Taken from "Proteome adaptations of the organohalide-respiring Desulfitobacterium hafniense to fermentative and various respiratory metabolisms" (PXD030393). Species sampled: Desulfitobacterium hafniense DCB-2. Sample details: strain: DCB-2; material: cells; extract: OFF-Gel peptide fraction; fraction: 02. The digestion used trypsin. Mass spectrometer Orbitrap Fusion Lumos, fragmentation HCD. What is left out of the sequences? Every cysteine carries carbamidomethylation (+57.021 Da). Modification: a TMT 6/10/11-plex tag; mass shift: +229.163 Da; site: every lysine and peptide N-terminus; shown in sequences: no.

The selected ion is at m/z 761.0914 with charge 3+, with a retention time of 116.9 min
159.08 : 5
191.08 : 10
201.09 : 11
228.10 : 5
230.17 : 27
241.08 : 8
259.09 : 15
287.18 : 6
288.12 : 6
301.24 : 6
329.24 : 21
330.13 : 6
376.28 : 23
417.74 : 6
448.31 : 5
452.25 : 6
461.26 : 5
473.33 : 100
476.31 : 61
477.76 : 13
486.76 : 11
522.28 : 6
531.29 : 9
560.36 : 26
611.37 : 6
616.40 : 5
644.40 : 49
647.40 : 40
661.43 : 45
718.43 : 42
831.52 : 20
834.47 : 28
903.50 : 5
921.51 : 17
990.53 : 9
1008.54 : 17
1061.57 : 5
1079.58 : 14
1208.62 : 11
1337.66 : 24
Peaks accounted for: y2 = 473.33, b2 = 476.31, b4 = 644.40, y5 = 718.43, y4 = 647.40, b5 = 834.47, cleaved tag = 230.17, y3 = 560.36, b10 = 1337.66, y1 = 376.28, b1 = 329.24, y6 = 831.52, b6 = 921.51, b7 = 1008.54, internal-EE = 259.09, b8 = 1079.58, b9 = 1208.62, internal-AE = 201.09, b7-H2O = 990.53, internal-EE-H2O = 241.08, internal-AEE = 330.13, a1 = 301.24, internal-SAE = 288.12, internal-SA = 159.08, b6-H2O = 903.50, a4 = 616.40, b8-H2O = 1061.57, a2 = 448.31
Peptide: VFPAW(kyn)SSAEEILASSPK
ID confidence: probable
Elemental formula: C99[13C]8H167N21[15N]2O31
Calculated monoisotopic mass: 2280.2407 Da
Share of listed intensity explained: 82%
Bond coverage: 15 of 16
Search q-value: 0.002
From protein: Carbamoyl phosphate synthase small chain (carA, B8FT11)
Protein positions: 205-221
Species: Desulfitobacterium hafniense
Residues the ladder does not order: P3-A4